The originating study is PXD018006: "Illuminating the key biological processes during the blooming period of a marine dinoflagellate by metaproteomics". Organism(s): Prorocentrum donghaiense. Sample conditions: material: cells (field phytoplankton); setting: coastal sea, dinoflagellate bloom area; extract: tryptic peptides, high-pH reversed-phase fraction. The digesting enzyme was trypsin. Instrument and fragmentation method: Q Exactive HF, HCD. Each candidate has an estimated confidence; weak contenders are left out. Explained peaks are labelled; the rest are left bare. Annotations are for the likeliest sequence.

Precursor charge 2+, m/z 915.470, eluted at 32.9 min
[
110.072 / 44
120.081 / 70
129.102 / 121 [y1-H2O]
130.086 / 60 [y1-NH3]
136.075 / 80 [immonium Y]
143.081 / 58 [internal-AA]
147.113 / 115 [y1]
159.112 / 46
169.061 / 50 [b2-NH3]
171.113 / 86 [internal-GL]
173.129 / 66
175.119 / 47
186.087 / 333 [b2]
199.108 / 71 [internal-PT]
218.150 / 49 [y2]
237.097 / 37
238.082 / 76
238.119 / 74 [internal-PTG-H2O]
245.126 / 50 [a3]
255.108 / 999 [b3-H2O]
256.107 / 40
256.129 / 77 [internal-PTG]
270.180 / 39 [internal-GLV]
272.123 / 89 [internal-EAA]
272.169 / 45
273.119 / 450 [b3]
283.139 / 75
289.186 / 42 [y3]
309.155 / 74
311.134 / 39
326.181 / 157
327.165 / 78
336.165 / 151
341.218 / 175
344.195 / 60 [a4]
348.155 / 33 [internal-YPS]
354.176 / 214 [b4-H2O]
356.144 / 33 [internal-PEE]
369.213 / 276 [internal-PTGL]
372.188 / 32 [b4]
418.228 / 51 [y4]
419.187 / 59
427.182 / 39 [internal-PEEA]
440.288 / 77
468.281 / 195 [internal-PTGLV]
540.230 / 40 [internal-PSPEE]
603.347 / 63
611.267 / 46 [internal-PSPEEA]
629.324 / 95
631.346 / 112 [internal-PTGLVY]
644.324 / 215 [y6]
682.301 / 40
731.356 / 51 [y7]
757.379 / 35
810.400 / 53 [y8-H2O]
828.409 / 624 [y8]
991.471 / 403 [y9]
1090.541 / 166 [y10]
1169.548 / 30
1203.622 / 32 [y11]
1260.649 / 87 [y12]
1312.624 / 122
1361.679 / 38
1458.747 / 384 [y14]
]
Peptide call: ANSVPTGLVYPSPEEAAK
Confidence: 0.99
Modified residues: none | Molecular formula: C81H128N20O28 | Calculated monoisotopic mass: 1828.9207 Da | Cleavages seen: 14 of 17 | Precursor neutral mass: 1828.925 Da | Peptide ends: one end was not made by the enzyme | Stretches of unproven order: A1-N2, P5-T6, P13-E14